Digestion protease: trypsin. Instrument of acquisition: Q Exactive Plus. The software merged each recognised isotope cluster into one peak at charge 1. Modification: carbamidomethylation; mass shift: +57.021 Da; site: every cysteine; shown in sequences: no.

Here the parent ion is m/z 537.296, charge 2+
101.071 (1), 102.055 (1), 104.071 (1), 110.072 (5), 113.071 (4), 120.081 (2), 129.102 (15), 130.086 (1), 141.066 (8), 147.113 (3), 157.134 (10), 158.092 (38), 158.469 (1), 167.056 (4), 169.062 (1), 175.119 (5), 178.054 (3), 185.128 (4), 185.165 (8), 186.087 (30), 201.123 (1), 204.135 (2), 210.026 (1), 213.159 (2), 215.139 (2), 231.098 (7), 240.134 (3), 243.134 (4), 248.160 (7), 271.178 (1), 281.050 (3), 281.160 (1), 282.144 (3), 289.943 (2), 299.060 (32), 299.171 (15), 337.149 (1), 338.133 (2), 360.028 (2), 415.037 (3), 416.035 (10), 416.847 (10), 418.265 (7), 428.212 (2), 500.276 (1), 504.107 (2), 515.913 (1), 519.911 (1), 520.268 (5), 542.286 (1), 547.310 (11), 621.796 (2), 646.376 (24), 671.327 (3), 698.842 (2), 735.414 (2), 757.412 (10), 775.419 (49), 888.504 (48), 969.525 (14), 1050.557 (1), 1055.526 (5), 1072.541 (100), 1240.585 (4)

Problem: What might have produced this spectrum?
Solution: NALEVEGLTK, secure

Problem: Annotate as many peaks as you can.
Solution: {"775.419": "y7", "888.504": "y8", "158.092": "a2", "186.087": "b2", "646.376": "y6", "299.171": "b3", "129.102": "y1-H2O", "547.310": "y5", "157.134": "int(AL-CO)", "757.412": "y7-H2O", "248.160": "y2", "418.265": "y4", "185.128": "int(AL)", "243.134": "int(LE)", "147.113": "y1", "282.144": "b3-NH3", "215.139": "int(LT)", "428.212": "b4", "102.055": "Imm-E", "271.178": "a3", "130.086": "y1-NH3", "281.160": "b3-H2O", "169.062": "b2-NH3"}

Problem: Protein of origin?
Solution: Probable ATP-binding protein YbiT (ybiT, P0A9U5), residues 318 to 327.

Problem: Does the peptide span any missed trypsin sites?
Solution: Zero.

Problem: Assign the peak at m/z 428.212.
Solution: Identity of m/z 428.212: b4 - the first 4 residues (NALE), charge 1+.

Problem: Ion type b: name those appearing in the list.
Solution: b2, b3 and b4.